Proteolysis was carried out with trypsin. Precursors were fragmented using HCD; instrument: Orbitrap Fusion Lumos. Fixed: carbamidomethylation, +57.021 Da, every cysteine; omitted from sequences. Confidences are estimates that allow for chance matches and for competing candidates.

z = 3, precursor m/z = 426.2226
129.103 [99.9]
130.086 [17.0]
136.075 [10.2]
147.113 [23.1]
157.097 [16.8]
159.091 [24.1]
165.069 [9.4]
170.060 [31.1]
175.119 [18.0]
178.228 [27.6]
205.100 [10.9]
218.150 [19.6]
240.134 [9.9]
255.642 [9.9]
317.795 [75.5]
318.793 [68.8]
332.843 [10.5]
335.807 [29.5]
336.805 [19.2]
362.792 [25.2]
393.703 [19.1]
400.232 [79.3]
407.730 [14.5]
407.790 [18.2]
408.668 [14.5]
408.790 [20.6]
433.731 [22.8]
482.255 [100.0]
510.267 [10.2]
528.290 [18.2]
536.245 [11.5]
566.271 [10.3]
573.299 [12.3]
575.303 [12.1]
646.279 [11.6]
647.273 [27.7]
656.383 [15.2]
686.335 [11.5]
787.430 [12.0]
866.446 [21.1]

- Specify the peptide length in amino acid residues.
  The peptide has 10 residues.

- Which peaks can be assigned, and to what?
  400.232: y3, 528.290: y4, 175.119: y1, 656.383: y5, 787.430: y6, 566.271: y9-NH3^2, 510.267: y8^2, 240.134: b2-H2O

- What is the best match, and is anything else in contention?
  KETMMKQPQR, probability 0.99

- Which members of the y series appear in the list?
  y1, y3, y4, y5, y6 and y8.

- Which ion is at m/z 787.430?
  m/z 787.430 = y6; the last 6 residues (MKQPQR), charge 1+.

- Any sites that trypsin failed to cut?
  Missed cleavage count: 2; located after K1 and K6.